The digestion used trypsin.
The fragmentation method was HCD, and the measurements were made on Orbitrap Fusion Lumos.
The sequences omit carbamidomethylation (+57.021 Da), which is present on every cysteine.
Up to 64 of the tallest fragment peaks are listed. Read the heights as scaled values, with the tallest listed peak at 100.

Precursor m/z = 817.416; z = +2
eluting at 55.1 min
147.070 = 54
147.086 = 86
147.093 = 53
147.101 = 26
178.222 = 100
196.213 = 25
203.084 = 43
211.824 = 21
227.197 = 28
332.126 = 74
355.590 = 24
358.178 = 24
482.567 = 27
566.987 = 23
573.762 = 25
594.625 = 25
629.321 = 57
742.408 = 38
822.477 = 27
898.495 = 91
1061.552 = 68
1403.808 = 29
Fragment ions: 629.321 (y5); 742.408 (y6 +I); 898.495 (y8 +GV); 1061.552 (y9 +Y); 203.084 (b2 +MA); 332.126 (b3 +E)
Proposed peptide: MAELQYGVIPDLER - probable, 90%
Formula: C72H116N18O23S; Calculated mass: 1632.8181 Da; Explained intensity: 38%; Cleavages seen: 6 of 13; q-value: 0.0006